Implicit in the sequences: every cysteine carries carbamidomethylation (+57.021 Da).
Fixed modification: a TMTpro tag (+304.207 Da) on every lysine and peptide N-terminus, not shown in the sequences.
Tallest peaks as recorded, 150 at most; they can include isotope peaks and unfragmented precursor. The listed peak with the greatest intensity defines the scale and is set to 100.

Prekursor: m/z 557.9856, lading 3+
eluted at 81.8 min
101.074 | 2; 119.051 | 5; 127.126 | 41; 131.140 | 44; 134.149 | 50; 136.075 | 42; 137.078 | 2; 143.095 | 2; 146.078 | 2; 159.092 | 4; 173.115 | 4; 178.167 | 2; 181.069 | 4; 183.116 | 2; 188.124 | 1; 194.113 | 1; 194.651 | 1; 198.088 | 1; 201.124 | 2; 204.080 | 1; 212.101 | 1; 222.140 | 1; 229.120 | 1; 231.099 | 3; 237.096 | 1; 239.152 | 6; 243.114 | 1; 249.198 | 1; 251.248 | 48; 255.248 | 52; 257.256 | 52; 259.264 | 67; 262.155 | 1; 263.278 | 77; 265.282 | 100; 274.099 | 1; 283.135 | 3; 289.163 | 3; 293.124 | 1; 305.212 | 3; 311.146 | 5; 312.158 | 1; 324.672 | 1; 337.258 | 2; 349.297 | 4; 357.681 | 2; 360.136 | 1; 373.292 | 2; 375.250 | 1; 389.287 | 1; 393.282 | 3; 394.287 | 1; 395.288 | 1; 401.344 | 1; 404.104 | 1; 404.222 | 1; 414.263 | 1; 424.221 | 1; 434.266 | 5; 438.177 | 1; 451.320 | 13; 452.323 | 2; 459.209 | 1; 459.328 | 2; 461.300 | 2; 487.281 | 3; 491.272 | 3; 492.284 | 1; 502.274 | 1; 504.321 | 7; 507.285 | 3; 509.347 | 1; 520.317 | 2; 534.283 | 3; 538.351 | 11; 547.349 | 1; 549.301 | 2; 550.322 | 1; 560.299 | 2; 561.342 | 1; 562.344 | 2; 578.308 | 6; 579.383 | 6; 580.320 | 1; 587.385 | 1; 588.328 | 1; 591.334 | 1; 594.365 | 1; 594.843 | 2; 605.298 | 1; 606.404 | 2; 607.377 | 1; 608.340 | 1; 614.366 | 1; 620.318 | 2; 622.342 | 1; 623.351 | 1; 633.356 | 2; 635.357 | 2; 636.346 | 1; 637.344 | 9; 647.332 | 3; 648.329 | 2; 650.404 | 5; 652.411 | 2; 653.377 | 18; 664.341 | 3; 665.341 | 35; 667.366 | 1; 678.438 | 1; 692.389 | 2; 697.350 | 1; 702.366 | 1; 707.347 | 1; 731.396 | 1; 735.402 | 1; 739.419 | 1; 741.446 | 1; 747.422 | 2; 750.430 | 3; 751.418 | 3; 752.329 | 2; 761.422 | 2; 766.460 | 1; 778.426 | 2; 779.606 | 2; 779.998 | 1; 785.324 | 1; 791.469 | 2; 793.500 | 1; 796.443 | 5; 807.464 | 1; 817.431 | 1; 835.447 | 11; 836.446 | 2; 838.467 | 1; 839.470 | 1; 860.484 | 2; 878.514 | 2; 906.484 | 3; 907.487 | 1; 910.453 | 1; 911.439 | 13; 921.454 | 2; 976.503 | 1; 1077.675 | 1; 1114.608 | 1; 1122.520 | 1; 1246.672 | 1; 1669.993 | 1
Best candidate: EGSSIGAIDSK
Confidence: probable, 90%
Other candidates: none
Bonds covered: 9 of 10 | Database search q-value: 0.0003 | Observed mass: 1670.935 Da | Order not shown by the fragments: E1-G2
Fragment matches:
mz,ion
451.320,y1
538.351,y2
653.377,y3
766.460,y4
591.334,y9^2
578.308,b3
665.341,b4
778.426,b5
835.447,b6
906.484,b7
636.346,y3-17
560.299,b3-18
647.332,b4-18
817.431,b6-18
637.344,a4
750.430,a5
305.212,tag ion
127.126,reporter
131.140,reporter
134.149,reporter
452.323,y1 iso1
836.446,b6 iso1
907.487,b7 iso1

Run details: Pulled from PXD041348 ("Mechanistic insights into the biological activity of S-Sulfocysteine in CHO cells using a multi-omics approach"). The sample was prepared from Cricetulus griseus. Experimental condition: run type: fraction series; strain: CHO-K1 GS; material: cells; extract: tryptic peptides, high pH reversed-phase fraction; fraction: fraction 2. Enzyme used for proteolysis: trypsin. The mass spectrometer used for acquisition was timsTOF Pro.